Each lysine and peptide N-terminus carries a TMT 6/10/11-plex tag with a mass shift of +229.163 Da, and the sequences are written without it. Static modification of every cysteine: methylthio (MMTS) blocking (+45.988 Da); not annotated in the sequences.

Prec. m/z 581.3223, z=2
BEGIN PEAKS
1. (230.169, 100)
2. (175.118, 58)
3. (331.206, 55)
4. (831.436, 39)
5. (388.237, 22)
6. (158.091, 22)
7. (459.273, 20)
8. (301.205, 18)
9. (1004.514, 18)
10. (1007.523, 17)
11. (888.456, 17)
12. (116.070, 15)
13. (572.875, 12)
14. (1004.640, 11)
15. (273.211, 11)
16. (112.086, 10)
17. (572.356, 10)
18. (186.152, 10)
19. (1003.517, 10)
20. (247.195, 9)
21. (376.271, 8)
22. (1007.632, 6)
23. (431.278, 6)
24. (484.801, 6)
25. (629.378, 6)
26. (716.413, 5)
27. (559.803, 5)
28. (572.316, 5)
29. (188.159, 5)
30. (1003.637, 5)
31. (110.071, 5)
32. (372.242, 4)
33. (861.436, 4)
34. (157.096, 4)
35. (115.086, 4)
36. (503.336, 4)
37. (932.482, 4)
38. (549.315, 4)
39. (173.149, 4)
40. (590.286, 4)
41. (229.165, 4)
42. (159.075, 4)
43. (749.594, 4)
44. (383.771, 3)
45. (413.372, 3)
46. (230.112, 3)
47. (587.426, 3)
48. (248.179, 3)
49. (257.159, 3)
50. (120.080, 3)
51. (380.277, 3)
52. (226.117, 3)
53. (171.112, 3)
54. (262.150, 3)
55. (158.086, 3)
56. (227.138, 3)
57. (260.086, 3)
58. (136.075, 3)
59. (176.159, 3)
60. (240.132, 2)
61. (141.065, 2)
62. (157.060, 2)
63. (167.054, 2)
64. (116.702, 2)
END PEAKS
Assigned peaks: y1 = 175.118; y3 = 331.206; y6 = 590.286; y9 = 861.436; b1 = 301.205; b2 = 388.237; b3 = 459.273; b4 = 572.356; b5 = 629.378; b6 = 716.413; b7 = 831.436; b8 = 888.456; y1-17 = 158.091; y2-17 = 257.159; a1 = 273.211; a3 = 431.278; precursor-18(2+) = 572.316; int(SA-18) = 141.065; int(GV) = 157.096; int(SA) = 159.075; int(LG) = 171.112; int(GSD) = 260.086; imm(R-17) = 112.086; tag ion = 230.169
Peptide: ASALGSDGVR (99%)
Modified residues: only the fixed ones | Elemental formula: C45[13C]4H85N14[15N]O17 | Calculated monoisotopic mass: 1160.6352 Da | Share of listed intensity explained: 66% | Bonds covered: 9 of 9 | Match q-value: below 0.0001 | Observed mass: 1160.630 Da | Residues whose order the peaks leave open: none

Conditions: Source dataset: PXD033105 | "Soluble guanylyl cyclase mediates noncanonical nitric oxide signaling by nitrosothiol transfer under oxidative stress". Species in the dataset: Mus musculus and Rattus norvegicus. Protease for the digest: trypsin. The peptides were measured on Q Exactive HF.